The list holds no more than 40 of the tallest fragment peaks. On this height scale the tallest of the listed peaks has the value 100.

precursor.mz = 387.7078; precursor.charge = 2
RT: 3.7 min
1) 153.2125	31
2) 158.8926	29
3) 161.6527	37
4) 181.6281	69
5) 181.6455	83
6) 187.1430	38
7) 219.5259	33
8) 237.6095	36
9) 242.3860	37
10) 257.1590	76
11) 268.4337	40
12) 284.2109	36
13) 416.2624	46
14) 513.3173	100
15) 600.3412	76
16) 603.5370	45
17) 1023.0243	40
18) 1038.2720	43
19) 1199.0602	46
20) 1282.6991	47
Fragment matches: y4 513.3173, y4^2 257.1590, y5 600.3412, y3 416.2624
Best candidate: SSSPQLR, probability 95%
Modifications: none; Formula: C31H55N11O12; Monoisotopic mass: 773.4032 Da; Precursor error: -2.7 ppm; Share of listed intensity explained: 30%; Cleavages seen: 3 of 6; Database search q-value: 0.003; Neutral mass: 773.401 Da; Order not fixed by the main ion series: Q5-R7

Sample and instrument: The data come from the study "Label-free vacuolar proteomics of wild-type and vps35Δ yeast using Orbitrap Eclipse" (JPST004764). Taxon: Saccharomyces cerevisiae. Sample details: strain: BY4741; material: isolated vacuoles; genotype: vps35 deletion; time: stationary phase. The proteins had been digested by trypsin. Mass spectrometer: Orbitrap Eclipse. Fragmentation method: HCD.